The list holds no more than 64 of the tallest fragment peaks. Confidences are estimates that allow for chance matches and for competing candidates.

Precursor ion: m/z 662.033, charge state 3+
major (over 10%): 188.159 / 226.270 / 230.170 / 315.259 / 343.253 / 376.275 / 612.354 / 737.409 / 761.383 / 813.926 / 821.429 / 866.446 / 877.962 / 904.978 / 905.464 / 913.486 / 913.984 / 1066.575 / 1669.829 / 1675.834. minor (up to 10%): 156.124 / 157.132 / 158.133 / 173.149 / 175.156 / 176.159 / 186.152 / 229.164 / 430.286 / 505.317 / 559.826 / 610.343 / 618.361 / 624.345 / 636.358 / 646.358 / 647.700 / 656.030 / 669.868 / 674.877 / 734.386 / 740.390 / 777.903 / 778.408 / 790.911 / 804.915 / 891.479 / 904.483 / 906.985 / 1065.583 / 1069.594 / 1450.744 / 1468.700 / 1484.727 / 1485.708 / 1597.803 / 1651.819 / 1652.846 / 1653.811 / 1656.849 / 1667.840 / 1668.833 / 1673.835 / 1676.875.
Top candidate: (tmt)-LSSEDK(tmt)ETMEK(tmt)
Conf.: 0.99
Chemical formula: C76[13C]12H149N16[15N]3O29S
Theoretical neutral mass: 1983.0803 Da
Share of listed intensity explained: 49%
Cleavages seen: 10 of 10
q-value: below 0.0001
Precursor neutral mass: 1983.077 Da
Ion assignments:
ion	m/z
y1 +K(tmt)	376.275
y2 +E	505.317
y3 +M	636.358
y4 +T	737.409
y5 +E	866.446
y6^2 +K(tmt)	612.354
y7^2 +D	669.868
y8^2 +E	734.386
y9^2 +S	777.903
y10^2 +S	821.429
b1 +(tmt)-L	343.253
b2 +S	430.286
b4 +SE	646.358
b5 +D	761.383
b6^2 +K(tmt)	559.826
b7^2 +E	624.345
b8^2 +T	674.877
b9^2 +M	740.390
b10^2 +E	804.915
y8-17	1450.744
a1	315.259
a4	618.361
precursor-18^3	656.030
whole tag	230.170
y9^2 iso1	778.408

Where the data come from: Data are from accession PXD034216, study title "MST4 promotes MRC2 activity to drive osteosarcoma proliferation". Organism of origin: Homo sapiens. Sample conditions: strain: SaOS-2; material: osteosarcoma cells; tmt mix: MST4 overexpression and empty vector control, three replicates each. Proteins were proteolysed with trypsin. Fragmentation was carried out by HCD, with Orbitrap Fusion as the instrument.